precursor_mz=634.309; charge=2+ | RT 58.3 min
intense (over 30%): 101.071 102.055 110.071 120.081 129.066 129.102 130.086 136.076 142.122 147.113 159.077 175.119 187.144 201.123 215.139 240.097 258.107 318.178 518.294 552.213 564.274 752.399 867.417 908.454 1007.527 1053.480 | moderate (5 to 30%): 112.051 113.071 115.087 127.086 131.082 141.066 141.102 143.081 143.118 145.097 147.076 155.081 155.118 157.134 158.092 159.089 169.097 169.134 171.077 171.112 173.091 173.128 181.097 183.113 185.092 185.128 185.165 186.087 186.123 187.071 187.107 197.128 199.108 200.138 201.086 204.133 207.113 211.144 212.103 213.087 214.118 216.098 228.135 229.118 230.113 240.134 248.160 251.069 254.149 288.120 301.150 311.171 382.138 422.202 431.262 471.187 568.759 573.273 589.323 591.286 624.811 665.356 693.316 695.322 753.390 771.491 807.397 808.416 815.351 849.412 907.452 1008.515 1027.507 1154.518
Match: ITGEDSFSINGK
P(correct): 0.99
Modified residues: none; Theoretical neutral mass: 1266.6092 Da; Explained intensity: 39%; Backbone bonds with an ion: 10 of 11; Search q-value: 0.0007; From protein: Glyceraldehyde-3-phosphate dehydrogenase (D9Q98_009981, A0A9D4TFY7); Species: Chlorella vulgaris; Neutral mass: 1266.603 Da
What each peak is: 102.055 imm(E); 120.081 imm(F); 129.102 y1-H2O; 130.086 y1-NH3; 147.113 y1; 186.123 y2-H2O; 187.107 y2-NH3; 187.144 a2; 197.128 b2-H2O; 204.133 y2; 215.139 b2; 254.149 b3-H2O; 288.120 internal TGE; 301.150 y3-NH3; 318.178 y3; 431.262 y4; 518.294 y5; 568.759 y11-H2O++; 665.356 y6; 752.399 y7; 849.412 y8-H2O; 867.417 y8; 1053.480 y10; 1154.518 y11

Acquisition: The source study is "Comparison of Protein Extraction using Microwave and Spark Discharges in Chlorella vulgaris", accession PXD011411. Sample from Chlorella vulgaris. Recorded for this sample: material: whole cells; treatment: spark discharge; extract: pellet; time: directly processed. The sample was digested using trypsin. MS2 spectra: HCD, acquired on Q Exactive.